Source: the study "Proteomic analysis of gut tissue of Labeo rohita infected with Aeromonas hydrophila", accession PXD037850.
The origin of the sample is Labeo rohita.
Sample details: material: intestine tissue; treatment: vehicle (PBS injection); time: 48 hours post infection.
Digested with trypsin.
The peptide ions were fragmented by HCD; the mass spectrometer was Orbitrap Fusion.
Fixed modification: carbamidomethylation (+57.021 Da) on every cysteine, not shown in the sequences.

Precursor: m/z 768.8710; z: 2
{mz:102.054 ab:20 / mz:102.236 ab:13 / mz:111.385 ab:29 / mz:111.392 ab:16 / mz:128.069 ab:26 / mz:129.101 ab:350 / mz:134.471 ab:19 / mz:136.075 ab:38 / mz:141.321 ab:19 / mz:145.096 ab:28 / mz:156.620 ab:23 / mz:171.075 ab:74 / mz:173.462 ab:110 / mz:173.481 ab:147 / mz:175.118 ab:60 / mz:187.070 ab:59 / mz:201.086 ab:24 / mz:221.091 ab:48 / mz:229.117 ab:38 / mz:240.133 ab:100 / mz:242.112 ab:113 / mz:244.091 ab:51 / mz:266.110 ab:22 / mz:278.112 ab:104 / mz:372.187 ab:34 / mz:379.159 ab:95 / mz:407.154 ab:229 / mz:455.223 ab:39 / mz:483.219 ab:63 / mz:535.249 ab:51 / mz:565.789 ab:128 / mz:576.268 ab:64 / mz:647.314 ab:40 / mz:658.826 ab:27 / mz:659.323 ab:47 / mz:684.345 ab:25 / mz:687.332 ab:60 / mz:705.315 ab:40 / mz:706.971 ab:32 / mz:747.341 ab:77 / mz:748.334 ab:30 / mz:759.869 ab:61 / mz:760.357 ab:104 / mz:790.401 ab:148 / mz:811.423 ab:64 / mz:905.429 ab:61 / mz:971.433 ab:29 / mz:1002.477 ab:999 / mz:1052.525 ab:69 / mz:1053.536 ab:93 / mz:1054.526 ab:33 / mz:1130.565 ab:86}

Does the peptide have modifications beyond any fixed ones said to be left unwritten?
The answer is no.

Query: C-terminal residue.
Arginine, symbol R.

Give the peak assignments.
mz,ion
175.118,y1 +R
576.268,y5
790.401,y7 +TL
905.429,y8 +D
1002.477,y9 +P
1130.565,y10 +K
565.789,y10(2+)
658.826,y12(2+) +GE
687.332,y13(2+) +G
221.091,b2 +YG
278.112,b3 +G
407.154,b4 +E
535.249,b5 +K
379.159,a4
759.869,parent-H2O(2+)
760.357,parent-NH3(2+)
187.070,int GE
244.091,int EN
372.187,int GGEK
102.054,E immonium
136.075,Y immonium

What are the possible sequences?
YGGEKPDTLGENTR 99%

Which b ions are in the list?
b2, b3, b4 and b5.

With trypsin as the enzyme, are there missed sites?
It has none.

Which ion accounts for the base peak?
m/z 1002.477 represents y9, namely the last 9 residues (PDTLGENTR), charge 1+.

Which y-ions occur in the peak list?
y1, y5, y7, y8, y9, y10, y12 and y13.